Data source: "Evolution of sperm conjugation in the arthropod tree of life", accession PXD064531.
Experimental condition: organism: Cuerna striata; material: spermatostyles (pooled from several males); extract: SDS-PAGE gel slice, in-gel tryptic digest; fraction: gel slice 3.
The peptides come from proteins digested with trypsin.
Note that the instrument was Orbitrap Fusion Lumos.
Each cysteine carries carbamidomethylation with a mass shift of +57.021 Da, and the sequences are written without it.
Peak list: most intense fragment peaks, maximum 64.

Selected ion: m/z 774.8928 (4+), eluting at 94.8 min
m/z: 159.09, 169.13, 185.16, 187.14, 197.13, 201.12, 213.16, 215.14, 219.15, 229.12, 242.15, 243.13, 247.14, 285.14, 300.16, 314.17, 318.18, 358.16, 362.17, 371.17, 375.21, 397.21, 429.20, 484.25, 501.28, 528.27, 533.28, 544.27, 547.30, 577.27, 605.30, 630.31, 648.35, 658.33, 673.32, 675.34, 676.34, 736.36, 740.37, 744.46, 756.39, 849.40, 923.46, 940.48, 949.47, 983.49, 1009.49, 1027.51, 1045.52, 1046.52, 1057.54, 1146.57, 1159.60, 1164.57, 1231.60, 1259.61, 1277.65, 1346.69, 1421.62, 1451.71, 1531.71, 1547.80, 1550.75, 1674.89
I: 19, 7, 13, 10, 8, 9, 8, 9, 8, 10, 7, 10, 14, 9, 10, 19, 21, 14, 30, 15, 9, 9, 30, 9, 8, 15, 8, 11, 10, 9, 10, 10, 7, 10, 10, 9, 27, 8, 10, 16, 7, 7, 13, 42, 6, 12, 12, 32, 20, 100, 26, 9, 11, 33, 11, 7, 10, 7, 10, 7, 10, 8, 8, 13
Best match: VLFHQDKDEFYGVLQIHSPAVEFSYK (probable, 90%)
PTMs: none | Monoisotopic mass: 3095.5393 Da | Mass error: +0.9 ppm | Intensity explained: 37% | Backbone bonds with an ion: 12 of 25 | From protein: Uncharacterized protein (g.22117, A0A1B6EJT4) | Precursor neutral mass: 3095.542 Da | Stretches of unproven order: V1-L2, F3-D6, K7-D8, E9-F10, G12-Q15, P19-V21, S24-K26
Interpreted peaks: 185.16: a2 | 213.16: b2 | 300.16: internal AVE | 362.17: b6-17^2 | 397.21: y3 | 544.27: y4 | 630.31: b10^2 | 673.32: y5 | 740.37: b6 | 923.46: y8-17 | 940.48: y8 | 983.49: b8 | 1009.49: y9-18 | 1027.51: y9 | 1057.54: y18^2 | 1146.57: y10-18 | 1164.57: y10 | 1231.60: a10 | 1259.61: b10 | 1277.65: y11 | 1674.89: y15